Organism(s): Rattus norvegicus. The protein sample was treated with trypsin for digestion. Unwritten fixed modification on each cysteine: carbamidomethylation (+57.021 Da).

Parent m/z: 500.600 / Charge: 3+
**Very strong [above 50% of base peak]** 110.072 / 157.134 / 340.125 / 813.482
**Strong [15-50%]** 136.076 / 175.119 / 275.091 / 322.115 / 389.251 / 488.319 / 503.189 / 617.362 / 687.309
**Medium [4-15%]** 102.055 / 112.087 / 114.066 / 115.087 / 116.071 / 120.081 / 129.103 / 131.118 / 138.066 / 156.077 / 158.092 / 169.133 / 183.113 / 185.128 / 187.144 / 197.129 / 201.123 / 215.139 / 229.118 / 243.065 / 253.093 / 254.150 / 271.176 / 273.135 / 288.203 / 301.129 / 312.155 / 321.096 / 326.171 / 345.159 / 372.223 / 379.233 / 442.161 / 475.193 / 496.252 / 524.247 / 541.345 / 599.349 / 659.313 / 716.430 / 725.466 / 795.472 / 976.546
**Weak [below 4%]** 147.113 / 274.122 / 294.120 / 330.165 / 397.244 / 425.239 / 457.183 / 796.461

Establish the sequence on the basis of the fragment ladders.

The precursor at m/z 500.600 with charge 3+ has a neutral mass of 1498.778 Da.

We read the y series from the C-terminus, starting from water plus a proton (19.018):
y1 175.119: +156.101 = R
y2 288.203: +113.084 = L/I
y3 389.251: +101.048 = T
y4 488.319: +99.068 = V
y5 617.362: +129.043 = E
y6 716.430: +99.068 = V
y7 813.482: +97.052 = P
y8 976.546: +163.064 = Y
The last y ion falls 523.24 short of MH+, which corresponds to a stretch that the mass alone does not identify

b series (read from the N-terminus; start 1.007, a proton):
b2 185.128: +184.121 = a gap consistent with A + L/I
b? 524.247: +339.119 = a stretch that the mass alone does not identify
b? 687.309: +163.062 = Y

Putting the steps together: <184.121><339.119>YPVEVTLR. This is not a full sequence. Mass does not tell L from I, so L stands for either.

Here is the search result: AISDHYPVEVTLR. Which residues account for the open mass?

- AI: calculated 184.121, observed 184.121
- SDH: calculated 339.118, observed 339.119
The peptide's calculated mass is 1498.778 Da.

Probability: 99%
Annotation: 102.055 (imm. E) | 110.072 (imm. H) | 112.087 (imm. R-NH3) | 136.076 (imm. Y) | 157.134 (a2+) | 158.092 (y1-NH3+) | 169.133 (int(PV-CO)) | 175.119 (y1+) | 183.113 (int(IS-H2O)) | 185.128 (b2+) | 187.144 (int(TL-CO)) | 197.129 (int(PV)) | 201.123 (int(IS)) | 215.139 (int(TL)) | 229.118 (int(VE)) | 253.093 (int(DH)) | 254.150 (b3-H2O+) | 271.176 (y2-NH3+) | 273.135 (int(HY-CO)) | 288.203 (y2+) | 301.129 (int(HY)) | 312.155 (int(EVT-H2O)) | 322.115 (int(SDH-H2O)) | 326.171 (int(PVE)) | 330.165 (int(EVT)) | 340.125 (int(SDH)) | 372.223 (y3-NH3+) | 389.251 (y3+) | 425.239 (int(PVEV)) | 488.319 (y4+) | 496.252 (a5+) | 503.189 (int(SDHY)) | 524.247 (b5+) | 599.349 (y5-H2O+) | 617.362 (y5+) | 659.313 (a6+) | 687.309 (b6+) | 716.430 (y6+) | 795.472 (y7-H2O+) | 796.461 (y7-NH3+) | 813.482 (y7+) | 976.546 (y8+)